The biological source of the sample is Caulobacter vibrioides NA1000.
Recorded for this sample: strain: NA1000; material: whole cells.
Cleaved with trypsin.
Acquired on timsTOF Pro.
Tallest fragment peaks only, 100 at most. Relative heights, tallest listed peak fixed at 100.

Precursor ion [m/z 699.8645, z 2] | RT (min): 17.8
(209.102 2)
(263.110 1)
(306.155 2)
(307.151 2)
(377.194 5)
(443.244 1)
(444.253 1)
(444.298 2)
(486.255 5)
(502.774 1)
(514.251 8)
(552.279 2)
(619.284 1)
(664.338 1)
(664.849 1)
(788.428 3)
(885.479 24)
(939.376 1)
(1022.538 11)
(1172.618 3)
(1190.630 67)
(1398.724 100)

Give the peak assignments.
{"444.298": "y4", "788.428": "y8", "885.479": "y9 +P", "443.244": "y9^2+", "1022.538": "y10 +H", "1190.630": "y12 +PA", "209.102": "b2 +AH", "306.155": "b3 +P", "377.194": "b4 +A", "514.251": "b5 +H", "502.774": "y10-18^2+", "1172.618": "y12-18", "486.255": "a5", "1398.724": "prec"}

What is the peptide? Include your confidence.
#1 AHPAHPGASELVGR, probability 99%

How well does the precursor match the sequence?
Compared with the calculated m/z (699.8655), the error amounts to -1.4 ppm.

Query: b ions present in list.
b2, b3, b4 and b5.

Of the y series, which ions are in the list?
y4, y8, y9, y10 and y12.

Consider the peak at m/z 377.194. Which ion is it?
The peak at m/z 377.194 comes from b4, that is, the first 4 residues (AHPA), charge 1+.